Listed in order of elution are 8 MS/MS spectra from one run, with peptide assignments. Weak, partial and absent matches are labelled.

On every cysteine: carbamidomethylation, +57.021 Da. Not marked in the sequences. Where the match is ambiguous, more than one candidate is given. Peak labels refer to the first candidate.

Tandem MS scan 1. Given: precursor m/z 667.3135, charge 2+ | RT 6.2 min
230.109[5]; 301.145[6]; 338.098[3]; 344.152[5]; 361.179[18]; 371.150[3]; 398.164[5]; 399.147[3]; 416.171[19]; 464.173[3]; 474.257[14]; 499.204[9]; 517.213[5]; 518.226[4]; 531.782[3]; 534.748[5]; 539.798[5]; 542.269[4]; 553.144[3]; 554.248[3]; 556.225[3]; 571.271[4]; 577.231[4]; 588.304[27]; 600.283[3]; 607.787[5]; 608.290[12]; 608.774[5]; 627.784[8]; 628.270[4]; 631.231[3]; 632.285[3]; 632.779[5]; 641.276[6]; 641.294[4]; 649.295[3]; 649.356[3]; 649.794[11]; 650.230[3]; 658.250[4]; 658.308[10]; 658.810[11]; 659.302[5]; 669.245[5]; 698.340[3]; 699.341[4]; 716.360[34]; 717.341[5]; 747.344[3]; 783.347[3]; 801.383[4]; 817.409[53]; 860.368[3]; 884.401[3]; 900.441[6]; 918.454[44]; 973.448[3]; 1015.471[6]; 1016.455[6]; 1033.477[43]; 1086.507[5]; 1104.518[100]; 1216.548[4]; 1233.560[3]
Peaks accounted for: 361.179 is y3 | 474.257 is y4 | 588.304 is y5 | 716.360 is y6 | 817.409 is y7 | 918.454 is y8 | 1033.477 is y9 | 1104.518 is y10 | 230.109 is b2 | 301.145 is b3 | 416.171 is b4 | 860.368 is b8 | 973.448 is b9 | 344.152 is y3-NH3 | 571.271 is y5-NH3 | 699.341 is y6-NH3 | 900.441 is y8-H2O | 1015.471 is y9-H2O | 1016.455 is y9-NH3 | 1086.507 is y10-H2O | 607.787 is y11-H2O++ | 398.164 is b4-H2O | 399.147 is b4-NH3 | 499.204 is b5-H2O | 658.308 is precursor-H2O++ | 658.810 is precursor-H2O++ M+1
Best match: TQADTTQNLGER
Conf.: 0.99
Next best: -

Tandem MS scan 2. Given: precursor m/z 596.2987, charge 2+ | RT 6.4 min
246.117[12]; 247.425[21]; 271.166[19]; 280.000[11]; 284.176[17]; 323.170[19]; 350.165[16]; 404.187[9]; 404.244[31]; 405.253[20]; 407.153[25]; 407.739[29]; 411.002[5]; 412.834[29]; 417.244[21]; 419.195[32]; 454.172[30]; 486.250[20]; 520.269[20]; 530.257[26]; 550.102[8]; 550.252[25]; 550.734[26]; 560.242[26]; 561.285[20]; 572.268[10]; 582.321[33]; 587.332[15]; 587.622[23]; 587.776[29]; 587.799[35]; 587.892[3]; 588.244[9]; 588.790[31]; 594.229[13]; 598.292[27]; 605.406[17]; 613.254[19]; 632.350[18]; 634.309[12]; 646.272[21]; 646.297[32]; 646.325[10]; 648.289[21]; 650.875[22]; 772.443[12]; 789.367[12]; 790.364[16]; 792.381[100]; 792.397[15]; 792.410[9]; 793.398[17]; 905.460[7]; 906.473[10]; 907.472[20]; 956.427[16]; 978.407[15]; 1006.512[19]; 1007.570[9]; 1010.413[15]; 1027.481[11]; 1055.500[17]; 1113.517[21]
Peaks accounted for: 404.244 is y3 | 632.350 is y5 | 792.397 is y6 | 905.460 is y7 | 1006.512 is y8 | 560.242 is b5 | 1027.481 is b9-H2O | 587.776 is precursor-NH3++
Best match: ANTLCIDKEK
Conf.: 0.90
Next best: -

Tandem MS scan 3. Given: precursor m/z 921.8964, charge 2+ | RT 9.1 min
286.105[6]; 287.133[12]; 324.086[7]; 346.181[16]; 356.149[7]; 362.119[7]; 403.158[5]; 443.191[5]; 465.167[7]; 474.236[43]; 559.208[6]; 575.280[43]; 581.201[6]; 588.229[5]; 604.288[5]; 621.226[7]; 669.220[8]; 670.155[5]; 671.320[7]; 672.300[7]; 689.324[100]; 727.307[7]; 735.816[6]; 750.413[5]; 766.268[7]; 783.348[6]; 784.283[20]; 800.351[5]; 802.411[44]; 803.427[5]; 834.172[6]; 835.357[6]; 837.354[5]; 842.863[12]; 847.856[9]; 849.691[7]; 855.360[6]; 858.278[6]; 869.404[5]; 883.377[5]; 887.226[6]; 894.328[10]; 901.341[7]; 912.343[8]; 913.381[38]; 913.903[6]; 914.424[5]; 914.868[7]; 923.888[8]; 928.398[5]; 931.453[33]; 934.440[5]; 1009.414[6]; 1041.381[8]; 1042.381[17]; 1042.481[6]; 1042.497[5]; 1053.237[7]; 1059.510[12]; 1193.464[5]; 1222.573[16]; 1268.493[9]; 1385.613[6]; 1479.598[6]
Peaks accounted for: 346.181 is y3 | 474.236 is y4 | 575.280 is y5 | 689.324 is y6 | 802.411 is y7 | 931.453 is y8 | 1059.510 is y9 | 1222.573 is y10 | 842.863 is y14++ | 621.226 is b6 | 784.283 is b7 | 912.343 is b8 | 1041.381 is b9 | 1268.493 is b11 | 671.320 is y6-H2O | 672.300 is y6-NH3 | 914.424 is y8-NH3 | 1042.497 is y9-NH3 | 356.149 is b4-H2O | 443.191 is b5-H2O | 766.268 is b7-H2O | 894.328 is b8-H2O | 1479.598 is b13-H2O | 913.381 is precursor-NH3++ | 287.133 is ASQ internal | 581.201 is CYQE internal
Best match: SASQSCYQEINTQGNR
Conf.: 0.98
Next best: -

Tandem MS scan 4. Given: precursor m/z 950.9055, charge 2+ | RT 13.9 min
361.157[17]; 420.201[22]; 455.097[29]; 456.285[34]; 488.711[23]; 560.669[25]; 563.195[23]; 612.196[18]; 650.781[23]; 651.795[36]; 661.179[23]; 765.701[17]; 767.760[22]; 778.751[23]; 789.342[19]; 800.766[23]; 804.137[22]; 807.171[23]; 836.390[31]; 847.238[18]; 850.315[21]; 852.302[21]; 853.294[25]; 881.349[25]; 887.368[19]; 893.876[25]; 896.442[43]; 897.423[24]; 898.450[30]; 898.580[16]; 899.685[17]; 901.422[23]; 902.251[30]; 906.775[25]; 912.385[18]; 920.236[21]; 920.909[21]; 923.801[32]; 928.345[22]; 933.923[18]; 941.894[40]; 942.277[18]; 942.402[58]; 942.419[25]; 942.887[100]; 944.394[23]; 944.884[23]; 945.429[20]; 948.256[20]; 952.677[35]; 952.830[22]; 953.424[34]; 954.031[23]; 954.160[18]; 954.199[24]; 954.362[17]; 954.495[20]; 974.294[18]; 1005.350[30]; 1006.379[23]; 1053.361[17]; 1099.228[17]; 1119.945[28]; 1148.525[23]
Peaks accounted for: 456.285 is y4 | 896.442 is y8 | 1148.525 is y10 | 941.894 is precursor-H2O++ | 942.402 is precursor-NH3++
Best match: ENYVSCHDPNNDAPLR
Conf.: 0.60
Next best: -

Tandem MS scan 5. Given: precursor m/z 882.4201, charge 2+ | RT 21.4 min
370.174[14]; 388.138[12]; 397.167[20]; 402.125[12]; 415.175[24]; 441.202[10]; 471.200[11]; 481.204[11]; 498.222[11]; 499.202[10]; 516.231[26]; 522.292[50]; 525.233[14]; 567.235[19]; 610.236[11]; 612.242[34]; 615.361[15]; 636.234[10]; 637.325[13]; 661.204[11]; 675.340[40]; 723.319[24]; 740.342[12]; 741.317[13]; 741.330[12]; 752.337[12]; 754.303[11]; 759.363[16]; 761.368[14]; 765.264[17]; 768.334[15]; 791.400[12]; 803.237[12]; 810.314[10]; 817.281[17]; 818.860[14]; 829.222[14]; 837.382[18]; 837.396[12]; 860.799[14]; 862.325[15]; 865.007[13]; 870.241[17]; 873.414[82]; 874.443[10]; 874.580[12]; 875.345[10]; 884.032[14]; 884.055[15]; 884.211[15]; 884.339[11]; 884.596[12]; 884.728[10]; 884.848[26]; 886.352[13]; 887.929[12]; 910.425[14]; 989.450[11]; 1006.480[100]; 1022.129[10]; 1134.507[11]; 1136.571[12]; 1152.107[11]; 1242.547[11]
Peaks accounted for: 522.292 is y4 | 637.325 is y5 | 1006.480 is y9 | 675.340 is y12++ | 761.368 is y14++ | 415.175 is b4 | 516.231 is b5 | 1242.547 is b12 | 989.450 is y9-NH3 | 397.167 is b4-H2O | 498.222 is b5-H2O | 740.342 is b7-H2O | 741.330 is b7-NH3 | 837.396 is b8-H2O | 873.414 is precursor-H2O++
Best match: EIGDTNKPGNTDFSIR
Conf.: 0.90
Next best: -

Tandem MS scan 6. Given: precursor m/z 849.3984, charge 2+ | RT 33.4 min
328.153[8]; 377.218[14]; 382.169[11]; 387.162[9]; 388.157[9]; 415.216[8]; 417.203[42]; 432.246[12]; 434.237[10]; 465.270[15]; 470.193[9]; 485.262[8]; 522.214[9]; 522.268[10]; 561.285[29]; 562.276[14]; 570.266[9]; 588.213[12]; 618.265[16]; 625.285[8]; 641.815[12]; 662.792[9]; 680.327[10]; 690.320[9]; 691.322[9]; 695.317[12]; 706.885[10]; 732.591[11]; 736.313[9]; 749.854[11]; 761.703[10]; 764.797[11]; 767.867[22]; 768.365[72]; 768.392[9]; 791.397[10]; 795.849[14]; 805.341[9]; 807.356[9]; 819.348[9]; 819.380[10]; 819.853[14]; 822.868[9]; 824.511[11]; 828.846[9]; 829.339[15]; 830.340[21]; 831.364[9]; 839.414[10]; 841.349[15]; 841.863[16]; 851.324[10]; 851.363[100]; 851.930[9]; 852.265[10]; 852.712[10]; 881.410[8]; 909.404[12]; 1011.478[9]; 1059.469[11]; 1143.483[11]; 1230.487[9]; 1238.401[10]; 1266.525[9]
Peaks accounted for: 432.246 is y4 | 561.285 is y5 | 690.320 is y6 | 767.867 is y14++ | 909.404 is b8 | 415.216 is y4-NH3 | 881.410 is a8
Best match: YPGVSNYQVEEDIGK
Conf.: 0.90
Next best: -

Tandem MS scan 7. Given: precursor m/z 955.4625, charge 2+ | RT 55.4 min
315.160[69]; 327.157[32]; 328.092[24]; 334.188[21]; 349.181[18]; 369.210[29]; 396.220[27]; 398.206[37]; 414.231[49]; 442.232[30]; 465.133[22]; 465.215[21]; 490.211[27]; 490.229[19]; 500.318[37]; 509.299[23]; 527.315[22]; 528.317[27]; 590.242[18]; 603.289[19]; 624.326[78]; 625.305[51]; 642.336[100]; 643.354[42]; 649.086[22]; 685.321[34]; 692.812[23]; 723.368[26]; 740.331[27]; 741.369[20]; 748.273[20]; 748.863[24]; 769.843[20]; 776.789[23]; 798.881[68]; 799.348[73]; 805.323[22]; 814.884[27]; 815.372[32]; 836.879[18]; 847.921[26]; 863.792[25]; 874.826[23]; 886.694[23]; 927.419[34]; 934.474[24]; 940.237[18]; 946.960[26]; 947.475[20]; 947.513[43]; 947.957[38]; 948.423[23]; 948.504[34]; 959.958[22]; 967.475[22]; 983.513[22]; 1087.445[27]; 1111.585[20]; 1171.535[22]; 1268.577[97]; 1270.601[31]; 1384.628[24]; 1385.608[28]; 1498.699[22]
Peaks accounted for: 349.181 is y3 | 799.348 is y7 | 927.419 is y8 | 1171.535 is y10 | 1268.577 is y11 | 748.863 is y13++ | 847.921 is y15++ | 315.160 is b3 | 414.231 is b4 | 527.315 is b5 | 642.336 is b6 | 983.513 is b9 | 1111.585 is b10 | 740.331 is y13-NH3++ | 396.220 is b4-H2O | 509.299 is b5-H2O | 624.326 is b6-H2O | 625.305 is b6-NH3 | 946.960 is precursor-NH3++
Best match: QSVVLDPMLQDSTFSSR
Conf.: 0.99
Next best: -

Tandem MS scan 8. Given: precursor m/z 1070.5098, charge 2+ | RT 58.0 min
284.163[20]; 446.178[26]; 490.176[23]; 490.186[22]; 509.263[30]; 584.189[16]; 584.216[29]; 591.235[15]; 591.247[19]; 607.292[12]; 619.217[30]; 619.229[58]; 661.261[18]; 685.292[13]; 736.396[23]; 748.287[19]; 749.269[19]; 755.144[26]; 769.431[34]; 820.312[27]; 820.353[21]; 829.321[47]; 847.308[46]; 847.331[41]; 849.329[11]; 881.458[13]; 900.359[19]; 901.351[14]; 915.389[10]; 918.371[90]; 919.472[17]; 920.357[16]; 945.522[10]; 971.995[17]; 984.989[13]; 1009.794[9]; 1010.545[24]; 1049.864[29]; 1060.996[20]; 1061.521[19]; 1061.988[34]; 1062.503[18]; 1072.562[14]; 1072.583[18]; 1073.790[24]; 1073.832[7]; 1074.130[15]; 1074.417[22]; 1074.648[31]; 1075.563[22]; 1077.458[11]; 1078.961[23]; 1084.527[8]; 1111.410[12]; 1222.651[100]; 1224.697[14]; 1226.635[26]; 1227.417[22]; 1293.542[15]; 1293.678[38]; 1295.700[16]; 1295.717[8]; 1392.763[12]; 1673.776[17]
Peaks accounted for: 769.431 is y6 | 1222.651 is y10 | 1293.678 is y11 | 1392.763 is y12 | 490.186 is b4 | 619.229 is b5 | 748.287 is b6 | 847.331 is b7 | 918.371 is b8 | 829.321 is b7-H2O | 900.359 is b8-H2O | 591.235 is a5 | 1061.521 is precursor-H2O++ | 1061.988 is precursor-NH3++
Best match: SSEWEEVAPDIQMQLLHK
Conf.: 0.90
Next best: -

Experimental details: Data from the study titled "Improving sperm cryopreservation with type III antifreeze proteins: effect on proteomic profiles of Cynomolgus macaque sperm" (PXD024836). Experimental condition: organism: Macaca fascicularis; material: sperm. Digestion protease: trypsin. The instrument in this experiment was timsTOF Pro.